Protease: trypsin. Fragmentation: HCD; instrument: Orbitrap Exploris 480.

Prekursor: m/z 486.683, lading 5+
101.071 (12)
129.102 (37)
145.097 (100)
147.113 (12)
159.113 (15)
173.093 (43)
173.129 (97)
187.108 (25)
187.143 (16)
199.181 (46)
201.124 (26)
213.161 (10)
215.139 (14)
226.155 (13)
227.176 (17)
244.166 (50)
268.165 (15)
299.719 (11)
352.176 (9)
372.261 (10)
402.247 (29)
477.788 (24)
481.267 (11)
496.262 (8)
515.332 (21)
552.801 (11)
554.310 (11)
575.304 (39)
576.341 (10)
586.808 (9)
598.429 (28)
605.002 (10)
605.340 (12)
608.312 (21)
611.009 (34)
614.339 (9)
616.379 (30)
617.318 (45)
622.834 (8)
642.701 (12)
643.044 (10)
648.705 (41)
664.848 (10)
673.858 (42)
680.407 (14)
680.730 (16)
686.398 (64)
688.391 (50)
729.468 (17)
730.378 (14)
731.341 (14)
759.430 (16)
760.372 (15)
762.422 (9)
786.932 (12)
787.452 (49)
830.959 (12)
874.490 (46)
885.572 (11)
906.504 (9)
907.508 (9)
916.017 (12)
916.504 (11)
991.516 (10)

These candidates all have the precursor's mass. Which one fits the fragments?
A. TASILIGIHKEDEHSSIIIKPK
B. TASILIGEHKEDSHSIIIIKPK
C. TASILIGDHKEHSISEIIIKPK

A = TASILIGIHKEDEHSSIIIKPK. Number of matched b and y ions: 15 for A, 10 for B and 10 for C.

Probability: 98%
Fragment ions: 129.102 (y1-H2O), 145.097 (a2), 147.113 (y1), 173.093 (b2), 226.155 (y2-H2O), 244.166 (y2), 299.719 (y5 2+), 372.261 (y3), 554.310 (y14 3+), 576.341 (y10 2+), 598.429 (y5), 611.009 (y16 3+), 648.705 (y17 3+), 686.398 (y18 3+), 762.422 (y13 2+), 830.959 (y14 2+), 885.572 (y8), 907.508 (y16-NH3 2+), 916.017 (y16 2+)